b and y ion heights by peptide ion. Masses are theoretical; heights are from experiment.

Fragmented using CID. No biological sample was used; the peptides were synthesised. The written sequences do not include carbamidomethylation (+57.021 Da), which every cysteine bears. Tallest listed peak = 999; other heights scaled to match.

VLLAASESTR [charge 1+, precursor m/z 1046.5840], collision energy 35
[
mz:326.244 ab:142 id:b_3
mz:363.199 ab:999 id:y_3
mz:397.281 ab:276 id:b_4
mz:468.318 ab:305 id:b_5
mz:492.241 ab:368 id:y_4
mz:555.350 ab:428 id:b_6
mz:579.273 ab:380 id:y_5
mz:650.310 ab:452 id:y_6
mz:684.393 ab:269 id:b_7
mz:721.348 ab:607 id:y_7
mz:771.425 ab:372 id:b_8
mz:834.432 ab:423 id:y_8
mz:872.472 ab:233 id:b_9
mz:947.516 ab:147 id:y_9
]

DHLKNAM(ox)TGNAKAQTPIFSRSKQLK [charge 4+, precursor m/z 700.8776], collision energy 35
[
mz:227.122 ab:12 id:b_6(3+)
mz:253.093 ab:357 id:b_2
mz:253.833 ab:53 id:y_6(3+)
mz:258.679 ab:4 id:y_4(2+)
mz:260.197 ab:44 id:y_2
mz:276.134 ab:8 id:b_7(3+)
mz:282.843 ab:9 id:y_7(3+)
mz:302.195 ab:15 id:y_5(2+)
mz:331.866 ab:6 id:y_8(3+)
mz:340.180 ab:22 id:b_6(2+)
mz:366.177 ab:331 id:b_3
mz:380.245 ab:13 id:y_6(2+)
mz:388.255 ab:42 id:y_3
mz:401.912 ab:14 id:y_10(3+)
mz:433.215 ab:16 id:b_12(3+)
mz:464.221 ab:39 id:b_8(2+)
mz:478.281 ab:16 id:y_12(3+)
mz:494.272 ab:61 id:b_4
mz:497.296 ab:49 id:y_8(2+)
mz:499.581 ab:18 id:b_14(3+)
mz:516.350 ab:32 id:y_4
mz:533.263 ab:24 id:b_15(3+)
mz:544.658 ab:184 id:y_14(3+)
mz:553.838 ab:98 id:y_9(2+)
mz:565.614 ab:36 id:b_16(3+)
mz:568.337 ab:144 id:y_15(3+)
mz:585.272 ab:161 id:b_11(2+)
mz:602.364 ab:209 id:y_10(2+)
mz:603.309 ab:119 id:b_17(3+)
mz:603.382 ab:119 id:y_5
mz:606.351 ab:114 id:y_16(3+)
mz:608.315 ab:115 id:b_5
mz:652.332 ab:299 id:b_18(3+)
mz:652.888 ab:192 id:y_11(2+)
mz:659.041 ab:236 id:y_18(3+)
mz:679.352 ab:357 id:b_6
mz:681.342 ab:923 id:b_19(3+)
mz:708.053 ab:128 id:y_19(3+)
mz:716.917 ab:179 id:y_12(2+)
mz:731.732 ab:194 id:y_20(3+)
mz:748.867 ab:205 id:b_14(2+)
mz:752.436 ab:999 id:y_13(2+)
mz:759.484 ab:70 id:y_6
mz:762.387 ab:52 id:b_21(3+)
mz:769.746 ab:573 id:y_21(3+)
mz:799.391 ab:196 id:b_15(2+)
mz:816.483 ab:260 id:y_14(2+)
mz:826.388 ab:128 id:b_7
mz:846.516 ab:85 id:y_7
mz:847.771 ab:293 id:b_23(3+)
mz:852.002 ab:310 id:y_15(2+)
mz:885.466 ab:470 id:b_24(3+)
mz:895.825 ab:76 id:y_24(3+)
mz:904.460 ab:73 id:b_17(2+)
mz:909.023 ab:195 id:y_16(2+)
mz:927.435 ab:66 id:b_8
mz:937.534 ab:186 id:y_17(2+)
mz:977.994 ab:69 id:b_18(2+)
mz:984.457 ab:54 id:b_9
mz:988.058 ab:155 id:y_18(2+)
mz:993.584 ab:83 id:y_8
mz:1021.510 ab:29 id:b_19(2+)
mz:1061.576 ab:34 id:y_19(2+)
mz:1098.500 ab:61 id:b_10
mz:1099.560 ab:22 id:b_20(2+)
mz:1106.668 ab:26 id:y_9
mz:1154.115 ab:39 id:y_21(2+)
mz:1169.537 ab:42 id:b_11
mz:1203.721 ab:101 id:y_10
mz:1207.124 ab:4 id:b_22(2+)
mz:1218.163 ab:2 id:y_22(2+)
mz:1274.705 ab:6 id:y_23(2+)
mz:1297.632 ab:1 id:b_12
mz:1304.769 ab:17 id:y_11
mz:1327.695 ab:2 id:b_24(2+)
mz:1343.234 ab:1 id:y_24(2+)
mz:1368.669 ab:2 id:b_13
mz:1432.827 ab:2 id:y_12
mz:1503.864 ab:7 id:y_13
mz:1597.775 ab:1 id:b_15
]

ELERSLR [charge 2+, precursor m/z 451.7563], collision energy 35
[
mz:175.119 ab:313 id:y_1
mz:243.134 ab:21 id:b_2
mz:266.172 ab:499 id:y_4(2+)
mz:288.203 ab:322 id:y_2
mz:330.693 ab:57 id:y_5(2+)
mz:364.701 ab:5 id:b_6(2+)
mz:372.177 ab:1 id:b_3
mz:375.235 ab:280 id:y_3
mz:387.235 ab:999 id:y_6(2+)
mz:528.278 ab:118 id:b_4
mz:531.336 ab:9 id:y_4
mz:615.310 ab:144 id:b_5
mz:660.379 ab:11 id:y_5
mz:728.394 ab:317 id:b_6
mz:773.463 ab:4 id:y_6
]

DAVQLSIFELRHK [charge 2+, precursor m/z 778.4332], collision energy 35
[
mz:284.172 ab:220 id:y_2
mz:286.140 ab:228 id:b_3
mz:414.198 ab:148 id:b_4
mz:440.273 ab:407 id:y_3
mz:471.780 ab:158 id:y_7(2+)
mz:515.296 ab:106 id:y_8(2+)
mz:527.282 ab:170 id:b_5
mz:553.357 ab:523 id:y_4
mz:571.838 ab:124 id:y_9(2+)
mz:614.314 ab:188 id:b_6
mz:635.867 ab:588 id:y_10(2+)
mz:636.851 ab:253 id:b_11(2+)
mz:682.399 ab:489 id:y_5
mz:685.401 ab:336 id:y_11(2+)
mz:705.380 ab:565 id:b_12(2+)
mz:720.920 ab:587 id:y_12(2+)
mz:727.398 ab:255 id:b_7
mz:829.468 ab:832 id:y_6
mz:874.467 ab:72 id:b_8
mz:942.552 ab:483 id:y_7
mz:1003.509 ab:193 id:b_9
mz:1029.584 ab:999 id:y_8
mz:1116.594 ab:45 id:b_10
mz:1142.668 ab:375 id:y_9
mz:1270.727 ab:142 id:y_10
mz:1272.695 ab:712 id:b_11
mz:1369.795 ab:20 id:y_11
mz:1409.754 ab:320 id:b_12
mz:1440.832 ab:9 id:y_12
]

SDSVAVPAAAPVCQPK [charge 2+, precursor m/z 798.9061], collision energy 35
[
mz:244.166 ab:3 id:y_2
mz:290.098 ab:4 id:b_3
mz:372.224 ab:3 id:y_3
mz:389.167 ab:5 id:b_4
mz:460.204 ab:37 id:b_5
mz:471.247 ab:1 id:y_9(2+)
mz:519.774 ab:27 id:y_10(2+)
mz:532.255 ab:14 id:y_4
mz:559.272 ab:236 id:b_6
mz:569.308 ab:15 id:y_11(2+)
mz:604.826 ab:2 id:y_12(2+)
mz:631.323 ab:3 id:y_5
mz:654.361 ab:8 id:y_13(2+)
mz:656.325 ab:6 id:b_7
mz:697.877 ab:4 id:y_14(2+)
mz:727.362 ab:13 id:b_8
mz:728.376 ab:99 id:y_6
mz:755.390 ab:3 id:y_15(2+)
mz:869.436 ab:61 id:b_10
mz:870.450 ab:37 id:y_8
mz:941.487 ab:11 id:y_9
mz:966.489 ab:1 id:b_11
mz:1038.540 ab:999 id:y_10
mz:1065.557 ab:4 id:b_12
mz:1137.609 ab:38 id:y_11
mz:1208.646 ab:21 id:y_12
mz:1225.588 ab:4 id:b_13
mz:1353.647 ab:9 id:b_14
mz:1394.746 ab:1 id:y_14
mz:1450.699 ab:3 id:b_15
]

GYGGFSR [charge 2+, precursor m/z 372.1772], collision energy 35
[
mz:175.119 ab:7 id:y_1
mz:221.092 ab:447 id:b_2
mz:262.135 ab:65 id:y_5(2+)
mz:262.151 ab:65 id:y_2
mz:278.114 ab:82 id:b_3
mz:335.135 ab:43 id:b_4
mz:343.666 ab:34 id:y_6(2+)
mz:409.219 ab:63 id:y_3
mz:466.241 ab:126 id:y_4
mz:482.203 ab:33 id:b_5
mz:523.262 ab:999 id:y_5
mz:569.235 ab:6 id:b_6
mz:686.326 ab:1 id:y_6
]